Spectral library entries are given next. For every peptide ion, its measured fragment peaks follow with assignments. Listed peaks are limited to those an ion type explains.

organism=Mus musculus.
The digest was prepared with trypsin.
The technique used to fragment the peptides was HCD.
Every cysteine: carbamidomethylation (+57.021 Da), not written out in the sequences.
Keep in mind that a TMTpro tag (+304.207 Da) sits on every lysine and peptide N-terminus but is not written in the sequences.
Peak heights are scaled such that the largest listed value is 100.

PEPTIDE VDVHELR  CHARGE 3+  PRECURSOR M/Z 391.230
[158.092,10] y1-NH3;[175.119,29] y1;[209.140,5] VH-CO internal;[237.135,11] VH internal;[239.114,4] HE-CO internal;
[249.098,3] HE-H2O internal;[267.109,11] HE internal;[271.176,4] y2-NH3;[277.656,82] y4 2+;[288.203,44] y2;
[305.214,9] whole tag;[327.190,15] y5 2+;[352.161,2] DVH internal;[362.182,4] HEL-H2O internal;[366.177,3] VHE internal;
[376.288,6] a1;[378.222,3] b4 2+;[380.193,2] HEL internal;[384.704,2] y6 2+;[399.235,8] y3-H2O;
[400.219,2] y3-NH3;[404.283,17] b1;[417.245,55] y3;[442.744,2] b5 2+;[481.204,3] DVHE internal;
[519.310,100] b2;[537.278,3] y4-NH3;[554.304,39] y4;[590.383,6] a3;[618.378,22] b3;
[635.368,2] y5-H2O;[653.372,12] y5;[751.373,2] y6-NH3;[768.400,27] y6
ID confidence: 99%